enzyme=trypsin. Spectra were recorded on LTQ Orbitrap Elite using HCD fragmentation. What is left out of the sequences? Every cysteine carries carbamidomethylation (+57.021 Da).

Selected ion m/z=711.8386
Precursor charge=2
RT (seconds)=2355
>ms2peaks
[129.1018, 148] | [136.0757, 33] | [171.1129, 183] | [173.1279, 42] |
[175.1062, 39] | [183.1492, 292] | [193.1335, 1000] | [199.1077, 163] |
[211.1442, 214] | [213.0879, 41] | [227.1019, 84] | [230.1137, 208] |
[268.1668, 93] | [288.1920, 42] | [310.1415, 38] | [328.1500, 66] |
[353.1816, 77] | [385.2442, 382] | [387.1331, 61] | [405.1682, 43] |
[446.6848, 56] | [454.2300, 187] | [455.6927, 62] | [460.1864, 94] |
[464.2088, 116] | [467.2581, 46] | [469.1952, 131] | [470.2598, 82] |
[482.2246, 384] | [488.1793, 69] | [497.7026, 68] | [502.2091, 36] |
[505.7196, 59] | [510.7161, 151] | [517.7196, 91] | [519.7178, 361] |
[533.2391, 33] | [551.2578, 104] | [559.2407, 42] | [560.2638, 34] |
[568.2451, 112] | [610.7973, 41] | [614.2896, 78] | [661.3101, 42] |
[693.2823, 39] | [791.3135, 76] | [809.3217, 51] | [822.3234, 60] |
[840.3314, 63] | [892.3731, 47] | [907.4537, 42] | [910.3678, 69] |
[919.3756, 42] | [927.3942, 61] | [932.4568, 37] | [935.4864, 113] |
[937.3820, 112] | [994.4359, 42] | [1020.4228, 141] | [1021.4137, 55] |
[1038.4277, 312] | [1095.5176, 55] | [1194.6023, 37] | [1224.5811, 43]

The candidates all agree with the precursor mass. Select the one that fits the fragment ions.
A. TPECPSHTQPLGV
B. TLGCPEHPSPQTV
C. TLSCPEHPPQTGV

A
Count of matched b and y ions: 17 for A, 1 for B and 2 for C.

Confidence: 0.99
Interpreted peaks: {"385.2442": "y4", "519.7178": "b9++", "1038.4277": "b9", "171.1129": "a2", "199.1077": "b2", "510.7161": "b9-H2O++", "1020.4228": "b9-H2O", "935.4864": "y9", "568.2451": "b10++", "551.2578": "internal-PSHTQ", "460.1864": "a4", "268.1668": "internal-PLG", "791.3135": "b7-H2O", "910.3678": "b8", "488.1793": "b4", "328.1500": "b3", "455.6927": "b8++", "387.1331": "internal-PEC", "446.6848": "b8-H2O++", "1095.5176": "y10", "1021.4137": "b9-NH3", "809.3217": "b7", "892.3731": "b8-H2O", "405.1682": "b7++", "1224.5811": "y11", "661.3101": "y12++", "559.2407": "b10-H2O++", "288.1920": "y3", "175.1062": "y2", "310.1415": "b3-H2O"}